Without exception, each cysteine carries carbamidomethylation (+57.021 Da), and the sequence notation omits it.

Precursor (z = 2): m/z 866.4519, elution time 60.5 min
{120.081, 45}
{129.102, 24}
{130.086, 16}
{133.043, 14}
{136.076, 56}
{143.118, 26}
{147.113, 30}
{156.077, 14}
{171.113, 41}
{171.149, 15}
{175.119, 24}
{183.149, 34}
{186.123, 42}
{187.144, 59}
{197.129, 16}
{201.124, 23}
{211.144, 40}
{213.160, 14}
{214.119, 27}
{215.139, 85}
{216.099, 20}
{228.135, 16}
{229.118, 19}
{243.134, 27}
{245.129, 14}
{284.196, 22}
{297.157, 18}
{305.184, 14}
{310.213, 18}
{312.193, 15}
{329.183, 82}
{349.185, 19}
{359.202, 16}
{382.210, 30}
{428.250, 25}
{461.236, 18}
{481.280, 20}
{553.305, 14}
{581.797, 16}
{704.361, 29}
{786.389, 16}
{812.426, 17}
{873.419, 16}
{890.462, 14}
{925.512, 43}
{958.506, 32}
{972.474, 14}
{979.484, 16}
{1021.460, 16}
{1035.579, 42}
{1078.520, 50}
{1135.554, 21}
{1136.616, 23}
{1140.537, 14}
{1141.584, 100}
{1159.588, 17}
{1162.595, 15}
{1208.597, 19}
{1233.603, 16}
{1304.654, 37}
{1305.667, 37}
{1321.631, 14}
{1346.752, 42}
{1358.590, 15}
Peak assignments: {"Imm-F": 120.081, "y1-H2O": 129.102, "y1-NH3": 130.086, "Imm-Y": 136.076, "y1": 147.113, "a2": 187.144, "b2-H2O": 197.129, "b2": 215.139, "y3": 305.184, "int(PLT)": 312.193, "b3": 329.183, "b4": 428.250, "y5": 553.305, "y10": 1141.584, "y11": 1304.654, "y11 isotope": 1305.667}
Peptide call: TINVYPLTNYTFGTK
Conf.: near certain, 99%
Elemental formula: C81H122N18O24
Calculated monoisotopic mass: 1730.8879 Da
Precursor error: +0.8 ppm
Explained intensity: 38%
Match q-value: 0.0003
Measured neutral mass: 1730.889 Da
Stretches of unproven order: T1-I2, P6-Y10, T11-F12, G13-T14

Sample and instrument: The protein sample was treated with trypsin for digestion. Dissociation method: HCD.